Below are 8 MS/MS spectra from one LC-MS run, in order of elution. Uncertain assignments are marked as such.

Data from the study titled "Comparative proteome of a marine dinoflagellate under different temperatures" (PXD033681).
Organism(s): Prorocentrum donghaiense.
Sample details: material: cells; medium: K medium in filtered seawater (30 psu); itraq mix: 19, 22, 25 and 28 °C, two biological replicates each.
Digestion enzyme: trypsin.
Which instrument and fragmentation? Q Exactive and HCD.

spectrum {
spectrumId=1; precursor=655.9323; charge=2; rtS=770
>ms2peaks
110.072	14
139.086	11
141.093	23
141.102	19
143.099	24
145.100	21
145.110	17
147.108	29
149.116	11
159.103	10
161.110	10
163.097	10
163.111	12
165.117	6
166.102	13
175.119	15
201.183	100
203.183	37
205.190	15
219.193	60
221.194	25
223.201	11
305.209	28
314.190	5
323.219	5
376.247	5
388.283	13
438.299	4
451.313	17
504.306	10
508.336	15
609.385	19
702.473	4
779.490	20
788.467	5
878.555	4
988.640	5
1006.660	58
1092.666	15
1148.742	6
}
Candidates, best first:
1) K(+304.21)VGITGK(+304.21) (50%)
2) (+304.21)-KVGITGK(+304.21) (35%)
Peak assignments, assuming the first: 305.209 -> whole tag, 451.313 -> y1, 508.336 -> y2, 609.385 -> y3, 702.473 -> b4, 779.490 -> y5, 878.555 -> y6

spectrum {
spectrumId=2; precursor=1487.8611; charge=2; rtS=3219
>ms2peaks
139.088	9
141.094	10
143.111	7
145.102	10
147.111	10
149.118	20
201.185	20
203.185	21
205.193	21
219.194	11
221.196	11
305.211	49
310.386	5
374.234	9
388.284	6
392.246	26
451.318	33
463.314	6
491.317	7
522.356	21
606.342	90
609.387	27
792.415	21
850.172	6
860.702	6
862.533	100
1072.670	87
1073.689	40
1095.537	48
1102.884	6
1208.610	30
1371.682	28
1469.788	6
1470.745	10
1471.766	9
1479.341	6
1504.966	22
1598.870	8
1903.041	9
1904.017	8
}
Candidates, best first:
1) (+304.21)-SVDWTSDIFIK(+304.21)PLPGVSAK(+304.21) picked at isotope +2 (99%)
Peak assignments: 305.211 -> whole tag, 392.246 -> b1, 451.318 -> y1, 463.314 -> a2, 491.317 -> b2, 522.356 -> y2, 606.342 -> b3, 609.387 -> y3, 792.415 -> b4, 862.533 -> y6, 1072.670 -> y8, 1095.537 -> b7, 1208.610 -> b8, 1504.966 -> y9

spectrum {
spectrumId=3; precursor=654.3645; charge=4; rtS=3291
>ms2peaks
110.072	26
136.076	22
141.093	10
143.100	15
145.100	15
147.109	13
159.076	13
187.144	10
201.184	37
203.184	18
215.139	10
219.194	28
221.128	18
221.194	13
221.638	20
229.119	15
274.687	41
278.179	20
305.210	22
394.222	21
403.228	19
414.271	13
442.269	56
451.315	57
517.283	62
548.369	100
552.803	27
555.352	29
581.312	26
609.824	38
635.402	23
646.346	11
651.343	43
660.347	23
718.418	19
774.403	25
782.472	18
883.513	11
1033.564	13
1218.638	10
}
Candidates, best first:
1) (+304.21)-HLYSLDAGGTIN(+0.98)ALTFSPK(+304.21) (85%)
2) (+304.21)-HLYSLDAGGTINALTFSPK(+304.21) picked at isotope +1 (5%)
Peak assignments, assuming the first: 110.072 -> Imm-H, 136.076 -> Imm-Y, 159.076 -> int(GT), 187.144 -> int(TI-28), 215.139 -> int(TI), 221.638 -> b1^2, 229.119 -> int(LD), 274.687 -> y2^2, 278.179 -> b2^2, 305.210 -> whole tag, 394.222 -> b4-18^2, 403.228 -> b4^2, 414.271 -> a1, 442.269 -> b1, 451.315 -> y1, 517.283 -> b6^2, 548.369 -> y2, 552.803 -> b7^2, 555.352 -> b2, 581.312 -> b8^2, 609.824 -> b9^2, 635.402 -> y3, 651.343 -> b10-18^2, 660.347 -> b10^2, 718.418 -> b3, 774.403 -> b12^2, 782.472 -> y4, 883.513 -> y5, 1033.564 -> b6, 1218.638 -> b9

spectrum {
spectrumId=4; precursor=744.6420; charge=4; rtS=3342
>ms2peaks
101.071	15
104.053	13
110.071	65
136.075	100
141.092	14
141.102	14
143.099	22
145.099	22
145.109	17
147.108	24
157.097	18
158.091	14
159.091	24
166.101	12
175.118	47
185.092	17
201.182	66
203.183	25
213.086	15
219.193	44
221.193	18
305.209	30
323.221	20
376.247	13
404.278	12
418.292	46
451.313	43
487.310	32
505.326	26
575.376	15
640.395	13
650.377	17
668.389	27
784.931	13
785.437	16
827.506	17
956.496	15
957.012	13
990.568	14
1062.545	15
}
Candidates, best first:
1) (+304.21)-K(+304.21)VDVVM(+15.99)QNANASN(+0.98)GGPFEFLGR (20%)
2) (+304.21)-K(+304.21)VDVVM(+15.99)QNAN(+0.98)ASNGGPFEFLGR (10%)
3) (+304.21)-K(+304.21)VDVVM(+15.99)QN(+0.98)ANASNGGPFEFLGR (10%)
Peak assignments, assuming the first: 101.071 -> Imm-Q, 104.053 -> Imm-M, 158.091 -> y1-17, 175.118 -> y1, 575.376 -> b5^2

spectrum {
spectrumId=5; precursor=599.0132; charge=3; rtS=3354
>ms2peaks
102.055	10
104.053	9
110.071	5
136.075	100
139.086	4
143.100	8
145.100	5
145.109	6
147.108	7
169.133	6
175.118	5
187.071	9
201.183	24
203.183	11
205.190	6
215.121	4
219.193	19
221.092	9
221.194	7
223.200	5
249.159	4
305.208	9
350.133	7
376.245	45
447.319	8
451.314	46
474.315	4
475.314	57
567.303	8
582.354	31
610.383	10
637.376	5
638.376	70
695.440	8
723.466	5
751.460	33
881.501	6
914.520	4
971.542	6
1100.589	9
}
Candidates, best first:
1) (+304.21)-AVYLYGELMK(+304.21) (75%)
Peak assignments: 102.055 -> Imm-E, 104.053 -> Imm-M, 136.075 -> Imm-Y, 187.071 -> int(GE), 221.092 -> int(YG), 305.208 -> whole tag, 350.133 -> int(YGE), 376.245 -> b1, 447.319 -> a2, 451.314 -> y1, 475.314 -> b2, 582.354 -> y2, 610.383 -> a3, 638.376 -> b3, 695.440 -> y3, 723.466 -> a4, 751.460 -> b4, 881.501 -> y5, 914.520 -> b5, 971.542 -> b6, 1100.589 -> b7

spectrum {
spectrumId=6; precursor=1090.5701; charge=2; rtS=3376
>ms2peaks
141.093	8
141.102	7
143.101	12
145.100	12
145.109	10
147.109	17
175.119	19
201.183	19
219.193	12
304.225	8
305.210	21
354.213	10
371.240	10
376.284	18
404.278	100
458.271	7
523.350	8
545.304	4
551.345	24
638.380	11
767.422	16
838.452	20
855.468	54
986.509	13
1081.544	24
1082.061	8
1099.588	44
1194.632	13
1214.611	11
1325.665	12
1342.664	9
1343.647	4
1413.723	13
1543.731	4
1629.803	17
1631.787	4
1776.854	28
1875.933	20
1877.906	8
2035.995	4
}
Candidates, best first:
1) (+304.21)-IFAEAQDLMPGGVSSPVR picked at isotope +2 (65%)
2) (+304.21)-IFAEAQ(+0.98)DLMPGGVSSPVR picked at isotope +1 (25%)
Peak assignments, assuming the first: 175.119 -> y1, 305.210 -> whole tag, 354.213 -> y3-17, 371.240 -> y3, 458.271 -> y4, 545.304 -> y5, 855.468 -> y9, 986.509 -> y10, 1099.588 -> y11, 1214.611 -> y12, 1413.723 -> y14

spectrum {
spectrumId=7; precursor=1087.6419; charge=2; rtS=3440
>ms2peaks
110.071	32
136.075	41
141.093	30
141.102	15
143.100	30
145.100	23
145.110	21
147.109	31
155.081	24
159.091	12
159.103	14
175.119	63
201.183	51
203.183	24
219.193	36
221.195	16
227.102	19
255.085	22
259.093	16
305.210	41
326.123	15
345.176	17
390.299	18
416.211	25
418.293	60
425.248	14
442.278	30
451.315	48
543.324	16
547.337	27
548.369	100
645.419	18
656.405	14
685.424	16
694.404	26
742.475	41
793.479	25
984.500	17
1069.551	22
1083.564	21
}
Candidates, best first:
1) (+304.21)-LEFVINN(+0.98)AIGIHPK(+304.21) (35%)
2) (+304.21)-LEFVIN(+0.98)NAIGIHPK(+304.21) (35%)
3) (+304.21)-LEFVINNAIGIHPK(+304.21) picked at isotope +1 (10%)
Peak assignments, assuming the first: 110.071 -> Imm-H, 305.210 -> whole tag, 390.299 -> a1, 418.293 -> b1, 451.315 -> y1, 547.337 -> b2, 548.369 -> y2, 685.424 -> y3, 694.404 -> b3, 793.479 -> b4

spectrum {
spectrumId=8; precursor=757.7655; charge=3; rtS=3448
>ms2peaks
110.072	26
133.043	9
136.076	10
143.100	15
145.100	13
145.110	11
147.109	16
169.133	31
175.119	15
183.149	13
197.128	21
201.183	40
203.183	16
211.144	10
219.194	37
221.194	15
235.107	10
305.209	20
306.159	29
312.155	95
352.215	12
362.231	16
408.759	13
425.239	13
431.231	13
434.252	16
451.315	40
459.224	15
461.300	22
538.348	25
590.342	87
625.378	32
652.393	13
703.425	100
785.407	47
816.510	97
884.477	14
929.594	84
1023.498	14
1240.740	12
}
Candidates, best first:
1) (+304.21)-DIGILILEVNAHELMQR picked at isotope +3 (75%)
Peak assignments: 110.072 -> Imm-H, 175.119 -> y1, 305.209 -> whole tag, 590.342 -> b3, 703.425 -> b4, 816.510 -> b5, 929.594 -> b6